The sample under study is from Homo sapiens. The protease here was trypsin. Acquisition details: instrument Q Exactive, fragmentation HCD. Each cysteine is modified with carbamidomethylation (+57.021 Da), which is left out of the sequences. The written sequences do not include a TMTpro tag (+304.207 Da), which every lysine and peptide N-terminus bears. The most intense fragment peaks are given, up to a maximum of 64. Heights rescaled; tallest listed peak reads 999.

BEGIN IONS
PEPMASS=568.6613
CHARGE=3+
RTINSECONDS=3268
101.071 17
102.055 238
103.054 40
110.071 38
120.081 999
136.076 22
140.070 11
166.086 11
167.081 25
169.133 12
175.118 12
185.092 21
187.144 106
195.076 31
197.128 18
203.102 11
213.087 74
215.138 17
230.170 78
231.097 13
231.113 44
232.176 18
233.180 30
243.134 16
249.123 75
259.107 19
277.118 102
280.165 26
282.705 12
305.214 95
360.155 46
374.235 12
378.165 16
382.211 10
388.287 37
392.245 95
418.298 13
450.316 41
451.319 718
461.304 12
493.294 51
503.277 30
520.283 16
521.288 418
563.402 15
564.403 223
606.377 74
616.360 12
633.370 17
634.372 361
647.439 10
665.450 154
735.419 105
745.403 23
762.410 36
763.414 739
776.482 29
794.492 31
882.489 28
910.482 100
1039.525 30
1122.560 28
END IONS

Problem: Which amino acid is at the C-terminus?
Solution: Lysine [K].

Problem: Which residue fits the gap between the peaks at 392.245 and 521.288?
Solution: The distance between the peaks is 129.043, which fits the residue mass of glutamate (E), 129.043.

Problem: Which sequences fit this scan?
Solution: SELEFETLK
Match probability: 0.99

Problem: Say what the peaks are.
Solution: 102.06 is imm(E), 120.08 is imm(F), 187.14 is internal TL-CO, 197.13 is internal TL-H2O, 203.10 is internal ET-CO, 213.09 is internal ET-H2O, 215.14 is internal TL, 231.10 is internal ET, 243.13 is internal EL, 249.12 is internal EF-CO, 259.11 is internal EF-H2O, 277.12 is internal EF, 282.71 is y2²⁺, 305.21 is intact tag, 360.16 is internal FET-H2O, 378.17 is internal FET, 392.25 is b1, 451.32 is y1, 493.29 is a2, 503.28 is b2-H2O, 521.29 is b2, 564.40 is y2, 606.38 is a3, 616.36 is b3-H2O, 634.37 is b3, 647.44 is y3-H2O, 665.45 is y3, 735.42 is a4, 745.40 is b4-H2O, 763.41 is b4, 776.48 is y4-H2O, 794.49 is y4, 882.49 is a5, 910.48 is b5, 1039.53 is b6, 1122.56 is b7-H2O

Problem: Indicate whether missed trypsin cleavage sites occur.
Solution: No, none.

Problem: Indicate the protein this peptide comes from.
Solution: WD repeat-containing protein 44 (WDR44, Q5JSH3), residues 262 to 270.

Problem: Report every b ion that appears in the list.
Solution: b1, b2, b3, b4, b5 and b6.

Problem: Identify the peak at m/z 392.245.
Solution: At m/z 392.245: b1, corresponding to the first residue (S), charge 1+.